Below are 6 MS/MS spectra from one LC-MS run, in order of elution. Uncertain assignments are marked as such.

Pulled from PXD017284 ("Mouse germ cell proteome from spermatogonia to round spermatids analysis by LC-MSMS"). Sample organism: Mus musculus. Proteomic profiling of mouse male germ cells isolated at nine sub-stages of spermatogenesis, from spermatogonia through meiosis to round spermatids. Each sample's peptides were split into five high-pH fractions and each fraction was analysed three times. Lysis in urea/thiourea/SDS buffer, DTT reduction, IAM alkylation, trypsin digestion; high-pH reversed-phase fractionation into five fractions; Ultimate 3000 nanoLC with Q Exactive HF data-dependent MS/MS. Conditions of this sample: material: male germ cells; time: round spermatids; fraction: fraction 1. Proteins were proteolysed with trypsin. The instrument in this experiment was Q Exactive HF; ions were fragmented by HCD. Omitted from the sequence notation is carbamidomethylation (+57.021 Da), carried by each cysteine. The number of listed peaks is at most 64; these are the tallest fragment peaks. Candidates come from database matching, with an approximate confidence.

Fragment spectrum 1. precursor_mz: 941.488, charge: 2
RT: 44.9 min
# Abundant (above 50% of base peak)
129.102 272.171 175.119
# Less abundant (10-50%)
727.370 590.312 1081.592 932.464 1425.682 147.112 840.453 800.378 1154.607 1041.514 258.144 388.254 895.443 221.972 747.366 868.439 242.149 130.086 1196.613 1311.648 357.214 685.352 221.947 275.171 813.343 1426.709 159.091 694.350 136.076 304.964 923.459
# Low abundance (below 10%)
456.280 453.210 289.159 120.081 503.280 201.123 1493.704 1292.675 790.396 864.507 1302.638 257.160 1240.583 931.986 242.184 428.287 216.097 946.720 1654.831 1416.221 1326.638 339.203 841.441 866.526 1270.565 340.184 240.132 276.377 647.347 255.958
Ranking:
* KLDVNDDGAILHSDLQK picked at isotope +1 (99%)
Mods: none | Backbone bonds with an ion: 13 of 16 | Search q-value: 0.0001 | Protein match: EF-hand calcium-binding domain-containing protein 7 (Efcab7, Q8VDY4) | Protein positions: 113-129 | Species: Mus musculus | Precursor neutral mass: 1880.961 Da (M+1 peak)
Ions assigned: y1-H2O 129.102; y1-NH3 130.086; y1 147.112; internal LQ 242.149; b2 242.184; y2-H2O 257.160; y2-NH3 258.144; y2 275.171; b3-H2O 339.203; b3-NH3 340.184; b3 357.214; y3 388.254; a4 428.287; internal LHSD 453.210; b4 456.280; y4 503.280; y5 590.312; b6 685.352; y6 727.370; b14^2+ 747.366; b7 800.378; y7 840.453; precursor-H2O^2+ 931.986; precursor-NH3^2+ 932.464; b10 1041.514; y10 1081.592; b11 1154.607; y11 1196.613; y12 1311.648; y13 1425.682; b14 1493.704

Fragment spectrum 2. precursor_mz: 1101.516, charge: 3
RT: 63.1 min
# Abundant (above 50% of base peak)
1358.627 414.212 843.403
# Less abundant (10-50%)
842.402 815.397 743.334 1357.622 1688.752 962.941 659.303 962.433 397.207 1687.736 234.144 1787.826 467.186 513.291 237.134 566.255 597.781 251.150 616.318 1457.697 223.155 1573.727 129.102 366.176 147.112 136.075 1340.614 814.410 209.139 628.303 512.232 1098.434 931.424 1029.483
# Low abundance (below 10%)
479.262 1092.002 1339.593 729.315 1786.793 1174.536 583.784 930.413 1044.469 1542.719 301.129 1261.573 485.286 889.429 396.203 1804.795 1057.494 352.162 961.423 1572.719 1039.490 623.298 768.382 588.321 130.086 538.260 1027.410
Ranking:
* MASNNDPTVISMIERHLCDLPETNTSDLK picked at isotope +1 (25%)
Precursor neutral mass: 3301.526 Da (M+1 peak)
Ions assigned: y1-H2O 129.102; y1-NH3 130.086; y1 147.112; y8-H2O 889.429; b9 930.413; b9 iso1 931.424; b12 1261.573; b13-NH3 1357.622; b13-NH3 iso1 1358.627

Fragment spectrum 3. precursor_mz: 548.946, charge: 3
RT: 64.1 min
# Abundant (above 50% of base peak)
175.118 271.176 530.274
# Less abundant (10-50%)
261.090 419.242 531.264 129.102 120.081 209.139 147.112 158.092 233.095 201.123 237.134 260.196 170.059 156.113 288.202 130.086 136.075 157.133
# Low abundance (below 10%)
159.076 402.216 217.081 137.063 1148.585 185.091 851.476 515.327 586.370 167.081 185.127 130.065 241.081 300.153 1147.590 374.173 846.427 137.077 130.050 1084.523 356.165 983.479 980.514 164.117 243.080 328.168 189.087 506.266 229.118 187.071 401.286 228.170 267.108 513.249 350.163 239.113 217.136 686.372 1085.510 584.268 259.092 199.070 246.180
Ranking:
* IADLFTHNEIDDLK picked at isotope +1 (90%)
Mods: none | Backbone bonds with an ion: 7 of 13 | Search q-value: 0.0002 | Protein match: SANT and BTB domain regulator of class switch recombination (Sanbr, Q68FF0) | Protein positions: 276-289 | Species: Mus musculus | Precursor neutral mass: 1643.816 Da (M+1 peak)
Ions assigned: imm(F) 120.081; y1-H2O 129.102; y1-NH3 130.086; y1 147.112; a2 157.133; b2 185.127; y2 260.196; b3 300.153; y7 846.427; y8 983.479; y9 1084.523

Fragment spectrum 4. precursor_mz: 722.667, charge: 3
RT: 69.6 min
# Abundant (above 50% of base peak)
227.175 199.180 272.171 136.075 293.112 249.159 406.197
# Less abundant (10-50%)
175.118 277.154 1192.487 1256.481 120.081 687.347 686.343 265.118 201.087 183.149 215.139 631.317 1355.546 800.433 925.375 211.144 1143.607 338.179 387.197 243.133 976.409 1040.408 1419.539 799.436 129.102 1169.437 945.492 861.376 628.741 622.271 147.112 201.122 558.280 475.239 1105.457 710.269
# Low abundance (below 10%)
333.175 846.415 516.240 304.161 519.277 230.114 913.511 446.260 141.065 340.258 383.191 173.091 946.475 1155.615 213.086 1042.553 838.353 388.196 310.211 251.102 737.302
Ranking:
* ILIYELYSEDSTDM[Oxidation]HYR picked at isotope +2 (99%)
Mods: oxidation on M14 | Backbone bonds with an ion: 13 of 16 | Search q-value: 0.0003 | Protein match: Intraflagellar transport protein 122 homolog (Ift122, Q6NWV3) | Protein positions: 350-366 | Species: Mus musculus | Precursor neutral mass: 2164.979 Da (M+2 peak)
Ions assigned: imm(Y) 136.075; y1 175.118; a2 199.180; b2 227.175; y2 338.179; b3 340.258; internal IYE 406.197; y3 475.239; internal LIYE 519.277; y4 622.271; y10^2+ 628.741; y11^2+ 710.269; y5 737.302; y6 838.353; y7-CH4SO 861.376; y7 925.375; y8-CH4SO 976.409; y8 1040.408; y9 1169.437; y10-CH4SO 1192.487; y10 1256.481; y11-CH4SO 1355.546; y11 1419.539

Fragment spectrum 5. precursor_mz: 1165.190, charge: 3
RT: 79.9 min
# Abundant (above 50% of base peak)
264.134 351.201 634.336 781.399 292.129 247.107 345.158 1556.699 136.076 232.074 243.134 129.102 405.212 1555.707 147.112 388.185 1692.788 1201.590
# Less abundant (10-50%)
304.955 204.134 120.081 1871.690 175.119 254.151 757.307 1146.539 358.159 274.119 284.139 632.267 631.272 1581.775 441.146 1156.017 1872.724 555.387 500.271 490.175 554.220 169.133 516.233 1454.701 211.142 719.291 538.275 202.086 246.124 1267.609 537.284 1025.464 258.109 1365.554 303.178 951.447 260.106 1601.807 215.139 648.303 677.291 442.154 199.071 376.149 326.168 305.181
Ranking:
* QYLEDSSAEASSDLDTSPAAWNKEDFPWFGK picked at isotope +2 (90%)
Mods: none | Backbone bonds with an ion: 12 of 30 | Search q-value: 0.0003 | Protein match: ATP-dependent DNA helicase Q1 (Recql, Q9Z129) | Protein positions: 48-78 | Species: Mus musculus | Precursor neutral mass: 3492.548 Da (M+2 peak)
Ions assigned: imm(F) 120.081; y1-H2O 129.102; imm(Y) 136.076; y1 147.112; y2 204.134; internal LE-CO 215.139; internal LE 243.134; a2 264.134; b2-H2O 274.119; internal PW 284.139; b2 292.129; y3 351.201; internal LED 358.159; b3-NH3 388.185; b3 405.212; y4 537.284; b5-H2O 631.272; y5 634.336; b6-NH3 719.291; y6 781.399; y8 1025.464; y20^2+ 1156.017; y10 1267.609; b13-H2O 1365.554; y14 1692.788

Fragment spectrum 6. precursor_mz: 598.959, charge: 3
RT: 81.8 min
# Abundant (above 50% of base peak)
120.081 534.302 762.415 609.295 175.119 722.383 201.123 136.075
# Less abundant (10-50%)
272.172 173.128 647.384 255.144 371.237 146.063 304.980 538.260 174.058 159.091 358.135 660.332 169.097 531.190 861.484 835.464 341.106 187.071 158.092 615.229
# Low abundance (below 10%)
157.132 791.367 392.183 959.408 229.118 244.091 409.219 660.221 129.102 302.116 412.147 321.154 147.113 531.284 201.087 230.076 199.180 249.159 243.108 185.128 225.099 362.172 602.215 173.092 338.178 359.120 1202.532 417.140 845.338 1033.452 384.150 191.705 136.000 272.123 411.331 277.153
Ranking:
* WDDQDVSLLLAEAYR picked at isotope +1 (99%)
Mods: none | Backbone bonds with an ion: 10 of 14 | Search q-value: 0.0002 | Protein match: TBC1 domain family member 22A (Tbc1d22a, Q8R5A6) | Protein positions: 488-502 | Species: Mus musculus | Precursor neutral mass: 1793.855 Da (M+1 peak)
Ions assigned: imm(Y) 136.075; y1-NH3 158.092; imm(W) 159.091; y1 175.119; internal AEA 272.123; b2 302.116; y2-NH3 321.154; y2 338.178; internal DDQ 359.120; y3 409.219; b3 417.140; y4 538.260; y5 609.295; b5 660.221; y6 722.383; y7 835.464; b8 959.408